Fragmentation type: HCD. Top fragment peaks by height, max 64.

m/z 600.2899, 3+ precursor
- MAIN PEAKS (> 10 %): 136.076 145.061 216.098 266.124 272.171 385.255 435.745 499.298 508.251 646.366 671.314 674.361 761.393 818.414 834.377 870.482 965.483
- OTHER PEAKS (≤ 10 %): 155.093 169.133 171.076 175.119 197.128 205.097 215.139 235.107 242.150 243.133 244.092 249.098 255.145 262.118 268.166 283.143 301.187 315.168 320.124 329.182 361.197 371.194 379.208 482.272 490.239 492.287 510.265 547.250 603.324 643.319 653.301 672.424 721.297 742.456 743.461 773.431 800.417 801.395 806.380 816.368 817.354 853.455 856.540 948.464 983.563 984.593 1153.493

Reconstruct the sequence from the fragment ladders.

From precursor m/z 600.2899 and charge 3+, the neutral mass comes to 1797.848 Da.

y series, reading in from the C-terminus, initial value water plus a proton (19.018):
y1 175.119: +156.101 = R
y2 272.171: +97.052 = P
y3 385.255: +113.084 = L/I
y4 499.298: +114.043 = N
y5 646.366: +147.068 = F
y6 761.393: +115.027 = D
y7 818.414: +57.021 = G
y8 965.483: +147.069 = F
Spacing between the final y ion and MH+: 833.37 = a gap that this step does not resolve

b series, reading in from the N-terminus, initial value a proton (1.007):
b2 266.124: +265.117 = a gap consistent with H + Q
b3 379.208: +113.084 = L/I
b4 508.251: +129.043 = E
b5 671.314: +163.063 = Y
b6 834.377: +163.063 = Y
b ion 1153.493: +319.116 = a gap that this step does not resolve

Sequence with mass gaps: [265.117]LEYYFGDFNLPR. Read L as L or I.

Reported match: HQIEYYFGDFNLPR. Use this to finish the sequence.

265.117 Da is HQ, whose residues add up to 265.117.
The whole peptide comes to 1797.847 Da, against 1797.848 measured.

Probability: 0.99
Ions assigned: 175.119 (y1); 272.171 (y2); 385.255 (y3); 499.298 (y4); 646.366 (y5); 761.393 (y6); 818.414 (y7); 965.483 (y8); 266.124 (b2); 379.208 (b3); 508.251 (b4); 671.314 (b5); 834.377 (b6); 1153.493 (b9); 255.145 (y2-NH3); 482.272 (y4-NH3); 801.395 (y7-NH3); 948.464 (y8-NH3); 249.098 (b2-NH3); 361.197 (b3-H2O); 490.239 (b4-H2O); 653.301 (b5-H2O); 816.368 (b6-H2O); 817.354 (b6-NH3); 643.319 (a5); 806.380 (a6); 205.097 (internal FG); 215.139 (internal IE-CO); 242.150 (internal QI); 243.133 (internal IE); 262.118 (internal FN); 320.124 (internal FGD); 371.194 (internal QIE); 136.076 (imm(Y))